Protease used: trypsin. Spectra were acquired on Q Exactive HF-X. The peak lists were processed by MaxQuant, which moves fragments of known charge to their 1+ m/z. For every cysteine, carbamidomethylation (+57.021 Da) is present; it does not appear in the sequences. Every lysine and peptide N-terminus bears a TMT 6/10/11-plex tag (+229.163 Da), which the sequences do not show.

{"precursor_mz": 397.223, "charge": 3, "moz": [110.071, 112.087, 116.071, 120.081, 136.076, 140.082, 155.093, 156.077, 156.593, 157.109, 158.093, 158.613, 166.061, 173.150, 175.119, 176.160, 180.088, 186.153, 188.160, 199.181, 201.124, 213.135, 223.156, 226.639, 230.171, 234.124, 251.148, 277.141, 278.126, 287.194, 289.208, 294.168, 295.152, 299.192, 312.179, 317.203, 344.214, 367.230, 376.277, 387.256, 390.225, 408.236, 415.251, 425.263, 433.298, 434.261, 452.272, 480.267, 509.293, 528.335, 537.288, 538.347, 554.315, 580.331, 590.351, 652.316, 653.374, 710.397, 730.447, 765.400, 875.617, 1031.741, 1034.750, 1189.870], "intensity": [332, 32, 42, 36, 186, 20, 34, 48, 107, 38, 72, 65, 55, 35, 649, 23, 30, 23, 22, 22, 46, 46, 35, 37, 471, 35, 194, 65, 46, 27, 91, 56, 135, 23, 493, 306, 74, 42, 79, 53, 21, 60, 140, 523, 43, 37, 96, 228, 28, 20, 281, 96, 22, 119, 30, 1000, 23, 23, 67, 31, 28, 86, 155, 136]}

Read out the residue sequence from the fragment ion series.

A neutral mass of 1188.647 Da follows from the precursor at m/z 397.223 with charge 3+.

y series | from C-terminus | start H2O + H+ (19.018):
y1 175.119: +156.101 = R
y2 312.179: +137.060 = H
y3 425.263: +113.084 = L/I
y4 538.347: +113.084 = L/I
y5 653.374: +115.027 = D
y6 710.397: +57.023 = G
Intact peptide (MH+) less the final y ion: 479.26 = a gap consistent with S + Y, after taking off the terminal +229.16

Reading the b ions from the N-terminus, with a proton (1.007) as the start:
b1 317.203: +316.196 = S with the terminal +229.16
b2 480.267: +163.064 = Y
b3 537.288: +57.021 = G
b4 652.316: +115.028 = D
b5 765.400: +113.084 = L/I
Final b -> MH+ less water: 406.24 = an open gap

It matches SYGDILHR, which is 1188.645 Da by calculation. Caveat: nothing in these steps tells L from I.

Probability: 99%
Fragment assignments:
- 110.07: H immonium
- 112.09: R-17 immonium
- 136.08: Y immonium
- 156.59: y_2^2
- 157.11: y_1-18
- 158.09: y_1-17
- 175.12: y_1
- 213.14: y_3^2
- 230.17: intact tag
- 289.21: a_1
- 294.17: y_2-18
- 295.15: y_2-17
- 312.18: y_2
- 317.20: b_1
- 408.24: y_3-17
- 425.26: y_3
- 452.27: a_2
- 480.27: b_2
- 509.29: a_3
- 537.29: b_3
- 538.35: y_4
- 652.32: b_4
- 653.37: y_5
- 710.40: y_6
- 765.40: b_5